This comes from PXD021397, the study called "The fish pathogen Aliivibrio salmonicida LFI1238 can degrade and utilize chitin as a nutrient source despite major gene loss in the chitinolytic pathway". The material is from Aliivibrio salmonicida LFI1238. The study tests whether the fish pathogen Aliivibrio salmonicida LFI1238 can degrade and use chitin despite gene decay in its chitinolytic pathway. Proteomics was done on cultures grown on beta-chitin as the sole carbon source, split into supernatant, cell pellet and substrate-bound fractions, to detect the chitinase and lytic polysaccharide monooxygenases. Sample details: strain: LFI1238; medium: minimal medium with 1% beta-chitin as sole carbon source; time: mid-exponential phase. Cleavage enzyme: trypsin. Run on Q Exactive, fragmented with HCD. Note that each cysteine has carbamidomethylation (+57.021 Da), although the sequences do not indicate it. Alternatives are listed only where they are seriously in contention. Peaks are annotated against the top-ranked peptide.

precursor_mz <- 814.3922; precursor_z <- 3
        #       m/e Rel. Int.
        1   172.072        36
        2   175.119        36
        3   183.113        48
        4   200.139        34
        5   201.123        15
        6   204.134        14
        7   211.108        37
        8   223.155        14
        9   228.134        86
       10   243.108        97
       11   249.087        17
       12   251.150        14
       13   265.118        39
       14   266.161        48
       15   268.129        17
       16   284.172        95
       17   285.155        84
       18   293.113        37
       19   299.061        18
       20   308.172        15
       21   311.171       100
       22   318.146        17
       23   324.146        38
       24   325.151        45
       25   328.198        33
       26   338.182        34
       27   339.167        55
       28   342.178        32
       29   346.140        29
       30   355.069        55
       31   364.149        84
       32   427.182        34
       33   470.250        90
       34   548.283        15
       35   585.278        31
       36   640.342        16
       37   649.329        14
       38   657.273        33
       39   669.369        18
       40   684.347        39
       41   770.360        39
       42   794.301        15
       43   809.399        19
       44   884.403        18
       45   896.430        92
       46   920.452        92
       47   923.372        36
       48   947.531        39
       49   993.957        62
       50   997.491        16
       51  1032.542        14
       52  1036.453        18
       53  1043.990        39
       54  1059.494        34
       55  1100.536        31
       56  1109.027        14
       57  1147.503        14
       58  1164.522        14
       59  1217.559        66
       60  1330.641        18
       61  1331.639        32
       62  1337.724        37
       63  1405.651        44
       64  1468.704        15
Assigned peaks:
284.172 y_2
470.250 y_3
585.278 y_4
684.347 y_5
896.430 y_7
1059.494 y_8
1217.559 y_10
1330.641 y_11
993.957 y_17^2
228.134 b_2
285.155 b_3
266.161 y_2-H2O
211.108 b_2-NH3
268.129 b_3-NH3
338.182 b_4-H2O
339.167 b_4-NH3
200.139 a_2
172.072 int. NG
183.113 int. LS-H2O
201.123 int. LS
223.155 int. HL-CO
243.108 int. NGA
251.150 int. HL
324.146 int. WH
342.178 int. NGAV
427.182 int. PDVD
Likeliest peptide: INGAVGNYNAHLSAYPDVDWHK
Chance of being right: 99%
Share of listed intensity explained: 51%; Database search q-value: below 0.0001; Protein: Adenylosuccinate lyase (purB, B6EIL0); Protein positions: 207-228; Species: Aliivibrio salmonicida; Precursor neutral mass: 2440.155 Da; Order taken from the database: I1-N2, A4-V5, G6-H11, S13-A14, P16-D17, H21-K22